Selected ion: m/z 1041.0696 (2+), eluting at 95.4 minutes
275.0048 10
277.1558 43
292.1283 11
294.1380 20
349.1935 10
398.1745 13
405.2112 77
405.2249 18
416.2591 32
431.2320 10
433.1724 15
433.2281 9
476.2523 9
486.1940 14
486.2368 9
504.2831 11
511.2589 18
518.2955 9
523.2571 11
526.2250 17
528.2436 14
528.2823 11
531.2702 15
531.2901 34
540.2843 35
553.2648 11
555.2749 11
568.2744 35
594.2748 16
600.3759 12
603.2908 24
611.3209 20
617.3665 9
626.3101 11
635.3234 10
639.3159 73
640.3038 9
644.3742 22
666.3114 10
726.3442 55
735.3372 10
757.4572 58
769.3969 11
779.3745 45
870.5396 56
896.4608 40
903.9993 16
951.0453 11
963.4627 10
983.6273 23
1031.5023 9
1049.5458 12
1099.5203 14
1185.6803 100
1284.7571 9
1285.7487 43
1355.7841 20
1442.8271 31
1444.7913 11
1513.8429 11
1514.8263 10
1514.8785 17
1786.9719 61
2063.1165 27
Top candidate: YIQYASAVDSLLLLDQLR
Probability correct: 99%
Mods: none; Formula: C95H153N23O29; Monoisotopic mass: 2080.1205 Da; Precursor error: +2.0 ppm; Share of listed intensity explained: 62%; Bond coverage: 13 of 17; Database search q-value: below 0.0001
Labelled peaks: b2+ 277.1558, int(QY) 292.1283, b3+ 405.2112, y3+ 416.2591, int(IQYA) 476.2523, y4+ 531.2901, a4+ 540.2843, b4+ 568.2744, a5+ 611.3209, b5+ 639.3159, y5+ 644.3742, b6+ 726.3442, y6+ 757.4572, b7-H2O+ 779.3745, y7+ 870.5396, b8+ 896.4608, y8+ 983.6273, y10+ 1185.6803, y11+ 1284.7571, y12+ 1355.7841, y13+ 1442.8271, y14+ 1513.8429, y16-H2O+ 1786.9719

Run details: Sample origin: Adineta vaga. Experimental condition: material: whole animal soluble protein extract. The protease here was trypsin. The measurements were made on timsTOF Pro.